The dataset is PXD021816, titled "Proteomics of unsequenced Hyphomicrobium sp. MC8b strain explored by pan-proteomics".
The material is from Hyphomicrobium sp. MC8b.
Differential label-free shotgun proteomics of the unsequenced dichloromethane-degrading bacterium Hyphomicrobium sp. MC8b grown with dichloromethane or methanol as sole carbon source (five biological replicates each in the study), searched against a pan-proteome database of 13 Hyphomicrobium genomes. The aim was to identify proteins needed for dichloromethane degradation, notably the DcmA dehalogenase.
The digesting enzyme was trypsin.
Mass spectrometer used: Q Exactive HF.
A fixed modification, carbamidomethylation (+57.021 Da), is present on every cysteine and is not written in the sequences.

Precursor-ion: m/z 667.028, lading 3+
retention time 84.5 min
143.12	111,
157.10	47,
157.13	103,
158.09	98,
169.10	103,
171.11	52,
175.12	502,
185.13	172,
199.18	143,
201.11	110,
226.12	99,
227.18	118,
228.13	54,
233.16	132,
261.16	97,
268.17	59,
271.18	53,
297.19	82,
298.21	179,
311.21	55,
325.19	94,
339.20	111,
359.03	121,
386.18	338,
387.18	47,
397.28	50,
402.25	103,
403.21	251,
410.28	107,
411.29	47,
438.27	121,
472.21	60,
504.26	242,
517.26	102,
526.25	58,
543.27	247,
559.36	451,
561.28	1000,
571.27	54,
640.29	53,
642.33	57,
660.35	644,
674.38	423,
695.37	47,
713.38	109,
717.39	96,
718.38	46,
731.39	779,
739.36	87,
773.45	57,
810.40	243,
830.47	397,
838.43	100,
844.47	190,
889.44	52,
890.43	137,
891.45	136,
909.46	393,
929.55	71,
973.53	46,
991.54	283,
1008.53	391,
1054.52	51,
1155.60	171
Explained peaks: 143.12 a2, 157.10 internal VG, 157.13 internal LA-CO, 158.09 y1-NH3, 169.10 internal PA, 171.11 b2, 175.12 y1, 185.13 internal LA, 226.12 internal GPA, 228.13 internal AVG, 233.16 internal FL-CO, 261.16 internal FL, 268.17 b3, 311.21 a4, 325.19 internal GPAV, 339.20 b4, 386.18 y3-NH3, 403.21 y3, 410.28 a5, 438.27 b5, 504.26 y4, 543.27 y5-H2O, 561.28 y5, 642.33 y6-H2O, 660.35 y6, 695.37 b8, 713.38 y7-H2O, 731.39 y7, 810.40 b9, 844.47 y8, 891.45 b10-H2O, 909.46 b10, 973.53 y9-H2O, 991.54 y9, 1008.53 b11, 1155.60 b12
Match: LGPAVADADVVFLAVGTPMR [99%]
Monoisotopic mass: 1998.0608 Da
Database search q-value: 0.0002